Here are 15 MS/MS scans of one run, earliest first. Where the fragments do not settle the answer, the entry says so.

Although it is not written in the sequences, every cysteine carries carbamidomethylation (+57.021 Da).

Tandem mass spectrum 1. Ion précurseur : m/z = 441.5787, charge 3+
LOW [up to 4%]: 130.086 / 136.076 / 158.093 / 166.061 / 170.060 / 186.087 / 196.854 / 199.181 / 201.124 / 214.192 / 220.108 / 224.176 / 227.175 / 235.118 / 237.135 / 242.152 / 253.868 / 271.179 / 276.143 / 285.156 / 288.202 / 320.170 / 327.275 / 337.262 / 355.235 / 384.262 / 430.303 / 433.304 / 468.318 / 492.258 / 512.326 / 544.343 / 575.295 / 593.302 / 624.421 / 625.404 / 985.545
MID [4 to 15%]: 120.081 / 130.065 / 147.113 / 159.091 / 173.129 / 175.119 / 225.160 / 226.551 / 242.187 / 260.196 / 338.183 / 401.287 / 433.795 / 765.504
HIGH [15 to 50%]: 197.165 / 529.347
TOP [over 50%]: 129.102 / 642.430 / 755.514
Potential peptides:
1. TVHPGTWNAVIK, 90%
Mods: none
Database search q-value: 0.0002
Neutral mass: 1321.714 Da
Matched peaks: 129.10 [y1-H2O], 159.09 [imm(W)], 338.18 [b3], 147.11 [y1], 260.20 [y2], 242.19 [y2-H2O], 173.13 [a2], 130.09 [y1-NH3], 593.30 [b6], 544.34 [y5], 985.55 [y9], 575.30 [b6-H2O], 430.30 [y4], 201.12 [b2], 492.26 [b5], 320.17 [b3-H2O]

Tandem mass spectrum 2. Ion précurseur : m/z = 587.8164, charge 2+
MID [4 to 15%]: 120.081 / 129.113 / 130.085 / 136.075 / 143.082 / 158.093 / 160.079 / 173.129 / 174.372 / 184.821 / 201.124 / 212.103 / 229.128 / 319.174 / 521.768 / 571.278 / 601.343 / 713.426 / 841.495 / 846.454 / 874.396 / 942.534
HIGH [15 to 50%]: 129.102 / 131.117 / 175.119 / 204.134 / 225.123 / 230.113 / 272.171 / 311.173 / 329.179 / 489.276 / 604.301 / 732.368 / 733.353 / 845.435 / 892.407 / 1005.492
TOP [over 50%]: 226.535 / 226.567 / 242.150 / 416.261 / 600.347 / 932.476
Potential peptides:
1. MTTQLPSQIR, 95%
Mods: none
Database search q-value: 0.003
Neutral mass: 1173.618 Da
Matched peaks: 416.26 [y3], 600.35 [y5], 175.12 [y1], 841.50 [y7], 942.53 [y8], 713.43 [y6], 158.09 [y1-NH3], 129.11 [imm(R)]
Likely co-fragmented peptide: LQSIQDAVSGR (2+, m/z 587.31): 242.15 [b2], 319.17 [y3], 329.18 [b3], 489.28 [y5], 604.30 [y6], 732.37 [y7], 932.48 [y9]

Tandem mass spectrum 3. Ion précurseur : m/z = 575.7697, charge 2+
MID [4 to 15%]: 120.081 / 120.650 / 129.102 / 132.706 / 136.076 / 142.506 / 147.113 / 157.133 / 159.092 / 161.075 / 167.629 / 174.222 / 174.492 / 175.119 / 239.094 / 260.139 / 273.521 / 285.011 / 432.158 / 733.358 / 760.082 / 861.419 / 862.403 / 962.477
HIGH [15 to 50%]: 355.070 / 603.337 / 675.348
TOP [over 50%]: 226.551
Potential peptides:
1. GMTWVNTEGR, 90%
Mods: none
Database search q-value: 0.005
Neutral mass: 1149.525 Da
Matched peaks: 675.35 [y6], 962.48 [y8], 175.12 [y1], 861.42 [y7], 161.08 [a2], 159.09 [imm(W)]

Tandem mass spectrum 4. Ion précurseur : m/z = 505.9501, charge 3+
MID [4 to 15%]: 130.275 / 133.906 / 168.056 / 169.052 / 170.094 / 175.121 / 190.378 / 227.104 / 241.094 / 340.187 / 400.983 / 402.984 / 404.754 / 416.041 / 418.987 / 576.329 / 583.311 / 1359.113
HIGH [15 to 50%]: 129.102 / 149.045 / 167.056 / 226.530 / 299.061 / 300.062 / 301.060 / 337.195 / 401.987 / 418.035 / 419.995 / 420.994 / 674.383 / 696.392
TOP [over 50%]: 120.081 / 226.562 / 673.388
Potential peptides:
1. KVEPELFPCLRK, 90%
Mods: only the fixed ones
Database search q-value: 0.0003
Neutral mass: 1514.828 Da
Matched peaks: 120.08 [imm(F)], 673.39 [y5], 129.10 [y1-H2O], 337.20 [y5^2], 696.39 [b6], 576.33 [y4], 340.19 [b3-NH3], 583.31 [b5]

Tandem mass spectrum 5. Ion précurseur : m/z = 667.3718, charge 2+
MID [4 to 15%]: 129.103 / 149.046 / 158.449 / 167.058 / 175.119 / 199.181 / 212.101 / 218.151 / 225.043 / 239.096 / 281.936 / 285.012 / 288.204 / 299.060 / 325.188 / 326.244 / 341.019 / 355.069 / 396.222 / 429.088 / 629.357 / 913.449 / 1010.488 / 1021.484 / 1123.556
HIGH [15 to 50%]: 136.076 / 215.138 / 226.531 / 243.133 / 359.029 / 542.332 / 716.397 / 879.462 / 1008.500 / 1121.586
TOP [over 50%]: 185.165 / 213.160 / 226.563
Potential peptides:
1. VIIEYSSPNIAK, 99%
Mods: none
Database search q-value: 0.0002
Neutral mass: 1332.729 Da
Matched peaks: 185.17 [a2], 213.16 [b2], 879.46 [y8], 1008.50 [y9], 1121.59 [y10], 542.33 [y5], 716.40 [y7], 243.13 [internal IE], 215.14 [internal IE-CO], 136.08 [imm(Y)], 129.10 [y1-H2O], 629.36 [y6], 325.19 [internal PNI], 212.10 [internal PN], 218.15 [y2], 326.24 [b3]

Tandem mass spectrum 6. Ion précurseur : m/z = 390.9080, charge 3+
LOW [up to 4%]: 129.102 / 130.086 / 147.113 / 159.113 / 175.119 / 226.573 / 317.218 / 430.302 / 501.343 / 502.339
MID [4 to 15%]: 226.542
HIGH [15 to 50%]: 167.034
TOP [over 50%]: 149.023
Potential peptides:
1. IKDELAAIGLK, 90%
Mods: none
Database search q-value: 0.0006
Neutral mass: 1169.702 Da
Matched peaks: 129.10 [y1-H2O], 317.22 [y3], 430.30 [y4], 147.11 [y1], 130.09 [y1-NH3], 159.11 [y3^2], 501.34 [y5]

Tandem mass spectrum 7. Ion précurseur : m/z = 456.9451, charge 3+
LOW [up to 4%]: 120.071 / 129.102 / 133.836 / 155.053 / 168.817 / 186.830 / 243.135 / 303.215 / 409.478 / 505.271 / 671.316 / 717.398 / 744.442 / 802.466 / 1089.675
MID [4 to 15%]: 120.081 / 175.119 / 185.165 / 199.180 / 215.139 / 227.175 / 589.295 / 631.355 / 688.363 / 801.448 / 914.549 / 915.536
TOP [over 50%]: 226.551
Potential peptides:
1. VIEILGIEQARK, 90%
Mods: none
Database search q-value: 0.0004
Neutral mass: 1367.813 Da
Matched peaks: 185.17 [a2], 801.45 [y7], 914.55 [y8], 631.36 [y5], 129.10 [y1-H2O], 303.22 [y2], 744.44 [y6]

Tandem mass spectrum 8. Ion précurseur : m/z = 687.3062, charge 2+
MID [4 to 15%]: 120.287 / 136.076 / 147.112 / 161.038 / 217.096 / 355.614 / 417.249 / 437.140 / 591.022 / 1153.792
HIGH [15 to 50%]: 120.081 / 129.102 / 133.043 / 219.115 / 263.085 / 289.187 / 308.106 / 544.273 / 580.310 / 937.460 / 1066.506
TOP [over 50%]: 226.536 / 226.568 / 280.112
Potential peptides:
1. CFEDELYQAAK, 99%
Mods: only the fixed ones
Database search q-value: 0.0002
Neutral mass: 1372.598 Da
Matched peaks: 280.11 [a2], 1066.51 [y9], 937.46 [y8], 308.11 [b2], 120.08 [imm(F)], 133.04 [a1], 289.19 [y3], 580.31 [y5], 129.10 [y1-H2O], 147.11 [y1], 417.25 [y4], 136.08 [imm(Y)]

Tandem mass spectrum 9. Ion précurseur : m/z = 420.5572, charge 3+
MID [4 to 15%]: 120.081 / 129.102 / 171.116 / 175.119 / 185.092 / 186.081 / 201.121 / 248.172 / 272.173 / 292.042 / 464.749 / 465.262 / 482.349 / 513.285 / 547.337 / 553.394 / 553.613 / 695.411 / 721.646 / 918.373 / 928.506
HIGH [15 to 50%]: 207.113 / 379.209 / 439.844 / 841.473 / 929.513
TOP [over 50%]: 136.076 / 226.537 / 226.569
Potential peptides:
1. YAPSFFKFPR, 99%
Mods: none
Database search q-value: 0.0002
Neutral mass: 1258.650 Da
Matched peaks: 136.08 [imm(Y)], 207.11 [a2], 841.47 [y6], 928.51 [y7], 120.08 [imm(F)], 547.34 [y4], 513.29 [y8^2], 272.17 [y2], 175.12 [y1], 185.09 [internal PS], 464.75 [y7^2]

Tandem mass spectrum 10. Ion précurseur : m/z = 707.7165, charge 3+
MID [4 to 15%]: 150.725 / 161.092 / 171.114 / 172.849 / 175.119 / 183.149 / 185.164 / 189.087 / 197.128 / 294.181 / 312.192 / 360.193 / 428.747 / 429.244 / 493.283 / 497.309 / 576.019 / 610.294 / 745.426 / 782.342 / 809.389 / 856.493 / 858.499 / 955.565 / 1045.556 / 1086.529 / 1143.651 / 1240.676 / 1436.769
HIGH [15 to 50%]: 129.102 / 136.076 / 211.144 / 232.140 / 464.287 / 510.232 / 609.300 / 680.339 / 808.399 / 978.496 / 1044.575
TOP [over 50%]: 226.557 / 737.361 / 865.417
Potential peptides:
1. TSPLTGKPVYVIGAGAVYDGR, 99%
Mods: none
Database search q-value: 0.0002
Neutral mass: 2120.128 Da
Matched peaks: 865.42 [y9], 737.36 [y7], 232.14 [y2], 978.50 [y10], 136.08 [imm(Y)], 609.30 [y5], 808.40 [y8], 1044.58 [b10], 510.23 [y4], 680.34 [y6], 211.14 [internal PL], 1143.65 [b11], 183.15 [internal PL-CO], 161.09 [a2], 171.11 [internal IG], 497.31 [internal PLTGK], 175.12 [y1], 360.19 [internal PVY], 189.09 [b2], 1436.77 [y14], 294.18 [internal PLT-H2O], 312.19 [internal PLT], 197.13 [internal PV]

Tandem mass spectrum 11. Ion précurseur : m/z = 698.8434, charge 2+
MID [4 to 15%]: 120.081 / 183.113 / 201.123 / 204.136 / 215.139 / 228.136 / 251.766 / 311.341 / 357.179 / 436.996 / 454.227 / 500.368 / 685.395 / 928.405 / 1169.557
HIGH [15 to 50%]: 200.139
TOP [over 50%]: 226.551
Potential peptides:
1. NIEINVMESYGK, 90%
Mods: none
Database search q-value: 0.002
Neutral mass: 1395.672 Da
Matched peaks: 200.14 [a2], 228.14 [b2], 357.18 [b3], 454.23 [y4], 1169.56 [y10], 204.14 [y2]

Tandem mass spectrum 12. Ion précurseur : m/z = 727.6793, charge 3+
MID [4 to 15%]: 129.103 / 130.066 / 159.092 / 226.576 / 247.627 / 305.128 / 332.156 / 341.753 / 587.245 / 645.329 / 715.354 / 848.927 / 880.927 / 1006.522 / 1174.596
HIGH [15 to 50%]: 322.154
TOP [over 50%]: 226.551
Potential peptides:
1. WYAPM[Oxidation]IDNPAYKGEWAPR, 60%
Neutral mass: 2180.016 Da
Matched peaks: 322.15 [a2], 159.09 [imm(W)], 1174.60 [y10], 880.93 [y15^2], 715.35 [y6], 848.93 [y15-CH4SO^2], 1006.52 [y8]

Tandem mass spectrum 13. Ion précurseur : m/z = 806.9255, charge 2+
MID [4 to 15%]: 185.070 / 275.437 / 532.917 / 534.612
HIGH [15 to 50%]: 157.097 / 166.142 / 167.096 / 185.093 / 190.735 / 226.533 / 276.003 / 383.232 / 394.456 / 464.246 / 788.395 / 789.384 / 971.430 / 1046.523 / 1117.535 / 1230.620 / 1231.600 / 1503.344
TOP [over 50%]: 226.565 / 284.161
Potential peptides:
1. SPVVIADDADLDLAAK, 90%
Mods: none
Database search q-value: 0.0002
Neutral mass: 1611.836 Da
Matched peaks: 284.16 [b3], 1117.54 [y11], 185.09 [b2], 1230.62 [y12], 383.23 [b4], 157.10 [a2]

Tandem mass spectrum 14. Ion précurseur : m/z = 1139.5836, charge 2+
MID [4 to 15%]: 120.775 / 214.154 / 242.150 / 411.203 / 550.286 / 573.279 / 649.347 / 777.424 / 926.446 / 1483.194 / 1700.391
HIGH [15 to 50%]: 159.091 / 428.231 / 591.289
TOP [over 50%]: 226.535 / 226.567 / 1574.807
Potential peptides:
1. QLWYIPEDEITLQVGASSTK, 90%
Mods: none
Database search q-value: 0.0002
Neutral mass: 2277.153 Da
Matched peaks: 1574.81 [y15], 591.29 [b4], 428.23 [b3], 159.09 [imm(W)], 242.15 [b2], 214.15 [a2], 573.28 [b4-H2O], 649.35 [y7], 411.20 [b3-NH3], 777.42 [y8], 550.29 [y6]

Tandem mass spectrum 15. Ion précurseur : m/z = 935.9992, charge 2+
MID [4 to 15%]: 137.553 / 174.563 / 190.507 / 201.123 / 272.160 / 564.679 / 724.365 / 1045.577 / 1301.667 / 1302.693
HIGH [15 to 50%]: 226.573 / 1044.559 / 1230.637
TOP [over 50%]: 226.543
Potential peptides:
1. SLAANLAWGAQAVWVGTR, 90%
Mods: none
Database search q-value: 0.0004
Neutral mass: 1869.984 Da
Matched peaks: 1230.64 [y11], 1044.56 [y10], 1301.67 [y12], 201.12 [b2], 272.16 [b3]

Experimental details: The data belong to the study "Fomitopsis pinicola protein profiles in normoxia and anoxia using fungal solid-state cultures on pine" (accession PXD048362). Biological source: Fomitopsis pinicola. Proteolysis was carried out with trypsin. Spectra were acquired on Orbitrap Exploris 480.